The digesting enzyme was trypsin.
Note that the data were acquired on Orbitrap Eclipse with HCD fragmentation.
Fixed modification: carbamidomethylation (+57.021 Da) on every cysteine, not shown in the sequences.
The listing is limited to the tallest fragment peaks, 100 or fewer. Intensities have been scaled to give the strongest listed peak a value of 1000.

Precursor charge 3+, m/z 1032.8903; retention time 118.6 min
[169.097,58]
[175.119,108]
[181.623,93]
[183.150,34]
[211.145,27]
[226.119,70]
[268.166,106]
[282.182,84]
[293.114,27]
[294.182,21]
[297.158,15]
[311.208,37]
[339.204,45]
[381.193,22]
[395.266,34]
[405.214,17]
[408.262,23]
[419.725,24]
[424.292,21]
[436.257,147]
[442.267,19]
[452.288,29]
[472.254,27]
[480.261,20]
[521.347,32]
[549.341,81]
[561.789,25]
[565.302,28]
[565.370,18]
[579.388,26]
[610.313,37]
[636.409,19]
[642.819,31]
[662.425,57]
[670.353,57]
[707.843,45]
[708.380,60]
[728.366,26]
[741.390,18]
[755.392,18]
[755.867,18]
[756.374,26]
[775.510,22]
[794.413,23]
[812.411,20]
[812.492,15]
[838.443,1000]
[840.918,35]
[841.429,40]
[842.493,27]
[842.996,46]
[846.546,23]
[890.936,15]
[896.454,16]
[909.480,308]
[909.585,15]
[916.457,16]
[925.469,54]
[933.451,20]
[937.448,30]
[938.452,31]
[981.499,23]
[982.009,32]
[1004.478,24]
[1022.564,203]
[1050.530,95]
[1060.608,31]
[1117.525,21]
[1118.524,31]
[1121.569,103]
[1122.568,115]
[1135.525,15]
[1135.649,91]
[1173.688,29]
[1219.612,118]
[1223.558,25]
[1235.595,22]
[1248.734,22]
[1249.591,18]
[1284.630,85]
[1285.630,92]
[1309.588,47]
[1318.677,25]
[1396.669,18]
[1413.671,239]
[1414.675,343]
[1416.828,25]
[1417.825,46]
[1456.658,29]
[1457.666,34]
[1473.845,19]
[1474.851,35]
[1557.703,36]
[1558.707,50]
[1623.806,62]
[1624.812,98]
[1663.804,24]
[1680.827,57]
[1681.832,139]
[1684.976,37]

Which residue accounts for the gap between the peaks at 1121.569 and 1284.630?
They sit 163.061 apart, and that matches tyrosine (Y) (residue mass 163.063).

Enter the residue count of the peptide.
It has 30 residues.

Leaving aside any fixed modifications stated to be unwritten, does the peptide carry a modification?
None.

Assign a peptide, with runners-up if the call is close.
APQPPDMSLLAYEPLGPALLLAPAPTPAER (high, 98%)

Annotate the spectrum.
- 169.097: b2
- 175.119: y1
- 183.150: internal PL-CO
- 211.145: internal PL
- 226.119: internal PQ
- 268.166: internal PLG
- 282.182: internal PAL
- 293.114: internal YE
- 297.158: b3
- 339.204: internal LGPA
- 395.266: internal PALL
- 419.725: y8++
- 436.257: internal PLGPA
- 472.254: y4
- 549.341: internal PLGPAL
- 579.388: internal PALLLA
- 670.353: y6
- 741.390: y7
- 838.443: y8
- 842.493: y17++
- 842.996: y17++ isotope
- 909.480: y9
- 937.448: b9
- 938.452: b9 isotope
- 1022.564: y10
- 1050.530: b10
- 1121.569: b11
- 1122.568: b11 isotope
- 1135.649: y11
- 1248.734: y12
- 1284.630: b12
- 1285.630: b12 isotope
- 1413.671: b13
- 1414.675: b13 isotope
- 1416.828: y14
- 1473.845: y15
- 1623.806: b15
- 1624.812: b15 isotope
- 1663.804: b16-NH3
- 1680.827: b16